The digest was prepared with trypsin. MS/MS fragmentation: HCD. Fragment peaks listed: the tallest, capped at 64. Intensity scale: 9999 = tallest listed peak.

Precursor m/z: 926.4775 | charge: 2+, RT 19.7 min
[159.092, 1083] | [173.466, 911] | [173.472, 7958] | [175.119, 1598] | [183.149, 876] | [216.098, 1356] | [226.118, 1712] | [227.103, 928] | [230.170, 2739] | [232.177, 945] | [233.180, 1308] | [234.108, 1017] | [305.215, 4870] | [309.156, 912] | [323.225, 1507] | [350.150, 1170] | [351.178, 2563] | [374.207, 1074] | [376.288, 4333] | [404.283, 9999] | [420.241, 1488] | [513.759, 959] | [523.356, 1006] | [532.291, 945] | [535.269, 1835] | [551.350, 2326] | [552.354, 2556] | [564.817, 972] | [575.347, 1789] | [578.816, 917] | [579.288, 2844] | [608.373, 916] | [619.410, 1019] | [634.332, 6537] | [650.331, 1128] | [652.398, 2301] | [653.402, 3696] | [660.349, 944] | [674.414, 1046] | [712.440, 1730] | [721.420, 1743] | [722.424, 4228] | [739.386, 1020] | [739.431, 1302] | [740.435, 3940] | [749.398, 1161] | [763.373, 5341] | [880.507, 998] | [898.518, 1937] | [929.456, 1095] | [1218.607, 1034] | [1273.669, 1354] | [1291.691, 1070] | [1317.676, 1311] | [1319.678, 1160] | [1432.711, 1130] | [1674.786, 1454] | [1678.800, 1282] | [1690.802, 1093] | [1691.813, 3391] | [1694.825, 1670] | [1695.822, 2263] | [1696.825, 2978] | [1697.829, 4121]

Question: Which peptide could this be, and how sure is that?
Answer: [iTRAQ8plex]-DDVVQLDEPQFSR
Estimated confidence: 99%

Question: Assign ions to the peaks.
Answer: y1 at 175.119; y6 at 763.373; y11 at 1317.676; y12 at 1432.711; b1 at 420.241; b2 at 535.269; b3 at 634.332; b8 at 1218.607; y11-18^2 at 650.331; whole tag at 305.215

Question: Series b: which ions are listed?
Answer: b1, b2, b3 and b8.

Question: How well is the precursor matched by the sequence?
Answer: The theoretical value, m/z 926.4731, yields a relative error of +4.7 ppm.

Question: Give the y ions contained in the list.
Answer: y1, y6, y11 and y12.